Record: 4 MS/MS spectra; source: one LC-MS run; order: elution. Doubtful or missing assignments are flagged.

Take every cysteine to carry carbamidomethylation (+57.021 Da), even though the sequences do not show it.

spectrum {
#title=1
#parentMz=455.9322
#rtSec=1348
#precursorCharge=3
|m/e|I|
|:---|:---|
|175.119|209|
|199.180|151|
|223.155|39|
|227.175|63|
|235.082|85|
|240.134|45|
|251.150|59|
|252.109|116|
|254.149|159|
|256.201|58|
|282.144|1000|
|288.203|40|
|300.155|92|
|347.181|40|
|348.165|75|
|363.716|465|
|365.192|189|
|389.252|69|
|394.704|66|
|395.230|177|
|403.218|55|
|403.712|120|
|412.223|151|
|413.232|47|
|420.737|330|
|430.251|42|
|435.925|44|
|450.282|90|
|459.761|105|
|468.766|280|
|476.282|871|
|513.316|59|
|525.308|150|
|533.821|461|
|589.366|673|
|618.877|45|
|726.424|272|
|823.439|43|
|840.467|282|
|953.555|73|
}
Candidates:
1. [Acetyl]-EKILNHLSTLR	95%
Mods: acetylation on the N-terminus
Calculated monoisotopic mass: 1364.7776 Da
Matched intensity: 85%
From protein: Tripartite motif-containing protein 26 (TRIM26, Q12899)
Position in protein: 147-157
Stretches of unproven order: E1-K2
Marked peaks: 282.144 b2-H2O, 476.282 y4, 589.366 y5, 363.716 y6(2+), 533.821 y9(2+), 420.737 y7(2+), 840.467 y7, 468.766 y8-NH3(2+), 726.424 y6, 175.119 y1, 365.192 int. LNH, 395.230 b3-H2O, 412.223 y7-NH3(2+), 199.180 int. IL-CO, 525.308 y9-NH3(2+), 252.109 int. NH, 300.155 b2, 953.555 y8, 389.252 y3, 227.175 int. IL, 251.150 int. HL, 823.439 y7-NH3, 288.203 y2, 223.155 int. HL-CO

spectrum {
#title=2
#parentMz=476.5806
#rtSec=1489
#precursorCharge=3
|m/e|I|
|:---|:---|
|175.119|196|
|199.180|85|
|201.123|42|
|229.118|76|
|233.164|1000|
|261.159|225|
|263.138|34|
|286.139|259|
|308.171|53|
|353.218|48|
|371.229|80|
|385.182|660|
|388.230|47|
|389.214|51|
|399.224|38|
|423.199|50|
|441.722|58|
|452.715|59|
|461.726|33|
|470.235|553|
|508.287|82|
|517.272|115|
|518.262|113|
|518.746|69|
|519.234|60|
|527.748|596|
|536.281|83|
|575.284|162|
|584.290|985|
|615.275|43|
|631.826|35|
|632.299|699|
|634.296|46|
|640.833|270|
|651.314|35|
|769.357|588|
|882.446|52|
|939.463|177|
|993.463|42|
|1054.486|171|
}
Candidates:
1. FLLDGLHNEVN[Deamidated]R	60%
2. FLLDGLHN[Deamidated]EVNR	35%
From protein: Ubiquitin carboxyl-terminal hydrolase 2 (USP2, O75604)
Position in protein: 364-375
Marked peaks for the leading candidate: 233.164 a2, 584.290 y10(2+), 632.299 y5, 385.182 y6(2+), 527.748 y9(2+), 769.357 y6, 470.235 y8(2+), 640.833 y11(2+), 286.139 int. LDG, 261.159 b2, 175.119 y1, 939.463 y8, 1054.486 y9, 575.284 y10-H2O(2+), 229.118 int. LD, 518.746 y9-H2O(2+), 519.234 y9-NH3(2+), 441.722 y7(2+), 308.171 int. GLH, 882.446 y7, 389.214 y3, 423.199 int. DGLH, 615.275 y5-NH3, 201.123 int. LD-CO, 399.224 int. LLDG, 631.826 y11-H2O(2+), 461.726 y8-NH3(2+)

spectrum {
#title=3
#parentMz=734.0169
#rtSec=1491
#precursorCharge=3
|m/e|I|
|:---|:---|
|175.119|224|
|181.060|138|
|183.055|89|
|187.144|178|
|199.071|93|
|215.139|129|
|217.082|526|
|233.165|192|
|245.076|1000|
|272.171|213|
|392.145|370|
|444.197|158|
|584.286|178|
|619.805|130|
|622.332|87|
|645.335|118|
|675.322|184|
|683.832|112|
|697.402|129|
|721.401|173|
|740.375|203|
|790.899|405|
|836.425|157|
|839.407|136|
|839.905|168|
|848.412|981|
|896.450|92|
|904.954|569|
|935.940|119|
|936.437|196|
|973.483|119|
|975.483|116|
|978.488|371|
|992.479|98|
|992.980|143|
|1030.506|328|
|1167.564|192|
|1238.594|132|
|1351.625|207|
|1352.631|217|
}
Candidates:
1. DQ[Deamidated]FLDTLQAHGHDVNSFVR	99%
Mods: deamidation on Q2
Calculated monoisotopic mass: 2199.0345 Da
Matched intensity: 75%
From protein: Condensin complex subunit 1 (NCAPD2, Q15021)
Position in protein: 363-381
Stretches of unproven order: D1-Q2, N15-V18
Marked peaks: 245.076 b2, 848.412 y15(2+), 904.954 y16(2+), 217.082 a2, 790.899 y14(2+), 978.488 y17(2+), 392.145 b3, 1030.506 y9, 175.119 y1, 740.375 y13(2+), 1167.564 y10, 675.322 y12-NH3(2+), 584.286 y10(2+), 187.144 int. TL-CO, 721.401 y6, 839.905 y15-NH3(2+), 836.425 y7, 839.407 y15-H2O(2+), 1238.594 y11, 619.805 y11(2+), 215.139 int. TL, 973.483 y8, 683.832 y12(2+), 622.332 y5

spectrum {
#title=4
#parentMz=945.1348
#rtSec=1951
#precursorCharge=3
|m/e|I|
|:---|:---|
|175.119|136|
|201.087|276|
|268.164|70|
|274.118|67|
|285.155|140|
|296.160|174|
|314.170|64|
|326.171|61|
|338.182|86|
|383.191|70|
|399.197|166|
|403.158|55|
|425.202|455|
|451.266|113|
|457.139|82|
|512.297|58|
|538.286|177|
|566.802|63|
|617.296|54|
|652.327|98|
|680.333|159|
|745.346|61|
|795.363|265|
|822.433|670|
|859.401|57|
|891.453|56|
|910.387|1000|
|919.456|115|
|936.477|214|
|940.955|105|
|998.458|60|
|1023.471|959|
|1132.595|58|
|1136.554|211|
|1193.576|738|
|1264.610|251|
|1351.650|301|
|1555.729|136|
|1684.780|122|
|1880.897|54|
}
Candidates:
1. QLAELNK[Acetyl]NPVEGFSAGLIDDNDLYR	99%
Mods: acetylation on K7
Calculated monoisotopic mass: 2832.3930 Da
Matched intensity: 92%
From protein: Ubiquitin-conjugating enzyme E2 G1 (UBE2G1, P62253)
Position in protein: 13-37
Stretches of unproven order: Q1-N8, P9-V10, G12-F13, N21-D22
Marked peaks: 910.387 y7, 1023.471 y8, 1193.576 y10, 822.433 b7-NH3, 425.202 b4-NH3, 1351.650 y12, 201.087 int. AE, 795.363 y6, 1264.610 y11, 936.477 b8-NH3, 1136.554 y9, 538.286 b5-NH3, 296.160 b3-NH3, 399.197 int. NK[Acetyl]N, 680.333 y5, 285.155 int. NK[Acetyl], 175.119 y1, 1555.729 y14, 1684.780 y15, 451.266 y3, 940.955 y17(2+), 652.327 b6-NH3, 338.182 y2, 383.191 int. PVEG, 314.170 int. LAE, 566.802 b10-NH3(2+), 326.171 int. PVE, 1132.595 b10-NH3, 617.296 int. PVEGFS, 1880.897 y17

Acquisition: Organism(s): Homo sapiens. A COFRADIC protocol is applied to enrich ubiquitinated peptides from a native human Jurkat cell lysate and map endogenous ubiquitination sites without tagged ubiquitin or remnant antibodies. A single lysate was processed and its COFRADIC fractions were analysed separately by LC-MS/MS. Protein amino groups acetylated, ubiquitin removed by USP2 catalytic core, freed lysine amines chemically tagged; ubiquitinated peptides isolated by COFRADIC fractionation; LC-MS/MS on Q Exactive. Recorded for this sample: run type: fraction series; strain: Jurkat; material: cell lysate; extract: ubiquitinated peptides (COFRADIC enrichment); method: Q Exactive. For digestion, trypsin was used. Fragmentation technique: HCD.